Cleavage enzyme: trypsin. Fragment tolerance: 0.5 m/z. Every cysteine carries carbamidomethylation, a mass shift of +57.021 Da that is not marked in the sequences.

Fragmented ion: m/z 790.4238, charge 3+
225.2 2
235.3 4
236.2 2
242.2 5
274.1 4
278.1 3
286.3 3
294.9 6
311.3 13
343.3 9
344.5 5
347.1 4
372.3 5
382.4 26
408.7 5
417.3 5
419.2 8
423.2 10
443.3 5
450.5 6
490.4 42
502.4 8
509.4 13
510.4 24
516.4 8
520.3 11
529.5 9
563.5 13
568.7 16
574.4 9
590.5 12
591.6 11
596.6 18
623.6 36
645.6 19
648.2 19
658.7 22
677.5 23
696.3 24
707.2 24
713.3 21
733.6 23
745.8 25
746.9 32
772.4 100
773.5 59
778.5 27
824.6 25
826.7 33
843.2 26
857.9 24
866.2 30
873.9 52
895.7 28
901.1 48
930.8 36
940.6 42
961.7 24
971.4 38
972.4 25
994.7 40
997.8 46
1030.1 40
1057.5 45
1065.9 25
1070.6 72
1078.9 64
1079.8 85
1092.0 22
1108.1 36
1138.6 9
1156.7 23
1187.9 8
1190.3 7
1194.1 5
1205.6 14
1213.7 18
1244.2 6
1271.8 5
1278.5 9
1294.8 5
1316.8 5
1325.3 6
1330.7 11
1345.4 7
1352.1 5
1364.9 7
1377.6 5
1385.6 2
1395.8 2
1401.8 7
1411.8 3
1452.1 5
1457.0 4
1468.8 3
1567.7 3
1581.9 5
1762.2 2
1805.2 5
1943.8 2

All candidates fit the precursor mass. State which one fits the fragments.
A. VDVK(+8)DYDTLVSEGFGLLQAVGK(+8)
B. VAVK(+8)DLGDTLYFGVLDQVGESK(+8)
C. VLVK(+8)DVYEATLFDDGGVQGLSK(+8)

The answer is A.

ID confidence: 0.99
Ion assignments:
y3 +VGK(+8): 311.3
y4 +A: 382.4
y5 +Q: 510.4
y6 +L: 623.6
y9 +FGL: 940.6
y10 +G: 997.8
y12 +SE: 1213.7
y17: 1805.2
b4: 450.5
b9: 1057.5
b9^2+: 529.5
b10 +V: 1156.7
b16^2+: 873.9
b17^2+ +L: 930.8
b18^2+ +Q: 994.7
b19^2+ +A: 1030.1
b20^2+ +V: 1079.8
b21^2+ +G: 1108.1
y13-H2O: 1294.8
y13-H2O^2+: 648.2
b10-H2O: 1138.6
b13-H2O: 1411.8
b20-H2O^2+: 1070.6
a3: 286.3
y14^2+ or y20-H2O^3+: 713.3